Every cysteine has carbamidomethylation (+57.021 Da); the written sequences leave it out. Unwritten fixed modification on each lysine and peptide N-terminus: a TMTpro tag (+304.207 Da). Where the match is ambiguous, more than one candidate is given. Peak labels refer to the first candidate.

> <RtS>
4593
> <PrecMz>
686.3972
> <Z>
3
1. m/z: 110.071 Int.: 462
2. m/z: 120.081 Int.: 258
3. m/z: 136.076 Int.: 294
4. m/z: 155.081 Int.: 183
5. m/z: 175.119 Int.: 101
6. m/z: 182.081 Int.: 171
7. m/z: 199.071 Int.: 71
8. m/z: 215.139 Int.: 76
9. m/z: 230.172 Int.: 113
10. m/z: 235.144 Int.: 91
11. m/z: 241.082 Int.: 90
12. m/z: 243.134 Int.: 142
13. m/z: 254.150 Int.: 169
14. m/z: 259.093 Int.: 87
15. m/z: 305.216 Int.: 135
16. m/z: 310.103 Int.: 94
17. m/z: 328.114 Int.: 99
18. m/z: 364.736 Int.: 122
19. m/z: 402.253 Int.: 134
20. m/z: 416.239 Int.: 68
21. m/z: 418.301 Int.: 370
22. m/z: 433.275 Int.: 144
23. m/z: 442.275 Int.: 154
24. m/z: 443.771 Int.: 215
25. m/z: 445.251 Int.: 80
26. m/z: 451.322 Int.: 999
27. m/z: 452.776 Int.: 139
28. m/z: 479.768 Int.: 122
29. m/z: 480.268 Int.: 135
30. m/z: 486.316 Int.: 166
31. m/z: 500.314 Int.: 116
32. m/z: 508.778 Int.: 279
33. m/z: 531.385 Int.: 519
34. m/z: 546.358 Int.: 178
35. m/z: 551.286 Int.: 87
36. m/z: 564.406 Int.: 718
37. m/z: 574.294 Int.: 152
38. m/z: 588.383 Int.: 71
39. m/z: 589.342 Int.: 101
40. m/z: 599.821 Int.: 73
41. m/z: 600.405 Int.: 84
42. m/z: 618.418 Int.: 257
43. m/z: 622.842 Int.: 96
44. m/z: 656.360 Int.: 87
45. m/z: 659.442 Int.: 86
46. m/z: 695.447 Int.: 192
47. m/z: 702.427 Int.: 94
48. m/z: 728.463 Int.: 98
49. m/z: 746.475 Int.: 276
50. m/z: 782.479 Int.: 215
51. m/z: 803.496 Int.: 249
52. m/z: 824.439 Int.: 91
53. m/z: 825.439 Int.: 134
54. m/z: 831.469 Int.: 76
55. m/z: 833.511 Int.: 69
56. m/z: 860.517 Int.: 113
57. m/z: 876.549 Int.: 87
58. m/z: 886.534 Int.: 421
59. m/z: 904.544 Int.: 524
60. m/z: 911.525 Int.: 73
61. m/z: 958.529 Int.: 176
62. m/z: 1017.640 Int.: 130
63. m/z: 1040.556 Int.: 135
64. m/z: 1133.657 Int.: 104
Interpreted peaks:
y1 451.322
y2 564.406
y3 695.447
y4 782.479
y5 911.525
y6 1040.556
y9 2+ 656.360
b1 418.301
b2 531.385
b3 618.418
b4 746.475
b5 803.496
b6 904.544
b7 1017.640
b3-H2O 600.405
b4-H2O 728.463
b6-H2O 886.534
a6 876.549
internal TI 215.139
internal EE-H2O 241.082
internal IE 243.134
internal EE 259.093
intact tag 305.216
Best match: LISQGTIEESMLK 99%
Modified residues: only the fixed ones
Mass error: -1.8 ppm
Share of listed intensity explained: 51%
Bonds covered: 12 of 12
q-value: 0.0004
From protein: SWI/SNF-related matrix-associated actin-dependent regulator of chromatin subfamily A containing DEAD/H box 1 (SMARCAD1, Q9H4L7)
Stretches of unproven order: none

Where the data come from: The sample derives from Homo sapiens. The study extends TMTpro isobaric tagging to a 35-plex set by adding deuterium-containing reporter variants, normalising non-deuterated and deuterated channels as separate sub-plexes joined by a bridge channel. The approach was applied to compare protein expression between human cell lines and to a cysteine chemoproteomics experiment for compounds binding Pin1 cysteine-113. The sample: material: cells. Peptides were generated by digestion with trypsin. How were the ions fragmented? By HCD.